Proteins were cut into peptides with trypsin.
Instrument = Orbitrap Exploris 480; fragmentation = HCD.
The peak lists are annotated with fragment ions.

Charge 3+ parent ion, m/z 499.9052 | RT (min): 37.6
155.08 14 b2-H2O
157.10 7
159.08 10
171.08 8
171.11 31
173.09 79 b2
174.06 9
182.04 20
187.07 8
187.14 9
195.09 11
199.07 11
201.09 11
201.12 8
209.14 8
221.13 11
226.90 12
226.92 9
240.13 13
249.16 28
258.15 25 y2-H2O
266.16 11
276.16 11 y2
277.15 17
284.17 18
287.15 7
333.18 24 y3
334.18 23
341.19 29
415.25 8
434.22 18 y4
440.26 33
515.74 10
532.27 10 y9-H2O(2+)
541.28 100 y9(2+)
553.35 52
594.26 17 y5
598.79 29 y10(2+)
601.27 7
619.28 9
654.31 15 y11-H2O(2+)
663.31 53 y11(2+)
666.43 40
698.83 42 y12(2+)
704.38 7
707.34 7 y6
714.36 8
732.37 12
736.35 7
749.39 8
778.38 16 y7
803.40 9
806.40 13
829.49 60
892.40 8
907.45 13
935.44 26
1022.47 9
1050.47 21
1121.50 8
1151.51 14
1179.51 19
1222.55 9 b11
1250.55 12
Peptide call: TAEN[+0.9840]FRALC[+57.0215]TGEK
Probability: 99%
Other possibilities: none in contention
Formula: C62H100N18O23S | Calculated mass: 1496.6929 Da | Precursor error: +0.6 ppm | Explained intensity: 39% | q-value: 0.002 | Measured neutral mass: 1496.694 Da | Residues whose order the peaks leave open: F5-R6, E12-K13